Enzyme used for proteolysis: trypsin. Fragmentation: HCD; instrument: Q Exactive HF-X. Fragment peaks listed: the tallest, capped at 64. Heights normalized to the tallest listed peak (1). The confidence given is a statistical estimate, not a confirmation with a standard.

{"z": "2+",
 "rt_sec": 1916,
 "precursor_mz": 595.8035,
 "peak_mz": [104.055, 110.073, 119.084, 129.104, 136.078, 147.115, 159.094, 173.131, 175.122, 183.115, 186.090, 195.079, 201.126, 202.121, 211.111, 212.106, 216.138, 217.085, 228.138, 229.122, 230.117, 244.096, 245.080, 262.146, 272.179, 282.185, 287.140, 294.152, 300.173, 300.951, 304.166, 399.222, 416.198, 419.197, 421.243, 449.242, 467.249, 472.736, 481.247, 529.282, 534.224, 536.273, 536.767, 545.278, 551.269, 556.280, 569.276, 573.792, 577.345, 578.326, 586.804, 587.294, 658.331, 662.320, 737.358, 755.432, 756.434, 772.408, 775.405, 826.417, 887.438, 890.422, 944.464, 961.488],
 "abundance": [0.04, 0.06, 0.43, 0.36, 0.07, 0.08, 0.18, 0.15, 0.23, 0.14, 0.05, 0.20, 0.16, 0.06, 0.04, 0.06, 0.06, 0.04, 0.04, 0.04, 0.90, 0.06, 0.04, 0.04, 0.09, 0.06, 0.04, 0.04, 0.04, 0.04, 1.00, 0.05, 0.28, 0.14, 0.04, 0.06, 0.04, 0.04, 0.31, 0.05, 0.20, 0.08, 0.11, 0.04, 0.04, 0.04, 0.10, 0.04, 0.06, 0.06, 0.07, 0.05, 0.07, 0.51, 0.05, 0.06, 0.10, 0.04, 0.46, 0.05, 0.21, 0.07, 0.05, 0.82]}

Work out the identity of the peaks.
175.12  y1 +R
304.17  y2 +E
419.20  y3 +D
534.22  y4 +D
662.32  y5 +K
775.41  y6 +L
961.49  y7 +W
481.25  y7^2
545.28  y8^2 +Q
230.12  b2 +TQ
416.20  b3 +W
529.28  b4 +L
772.41  b6 +KD
887.44  b7 +D
287.14  y2-17
944.46  y7-17
472.74  y7-17^2
536.27  y8-18^2
536.77  y8-17^2
212.11  b2-18
202.12  a2
587.29  precursor-17^2
217.09  internal DE-28
245.08  internal DE
272.18  internal WL-28
300.17  internal WL
159.09  immonium W

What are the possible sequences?
TQWLKDDER
Confidence: high

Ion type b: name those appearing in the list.
b2, b3, b4, b6 and b7.

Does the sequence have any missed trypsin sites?
The peptide has 1, after K5.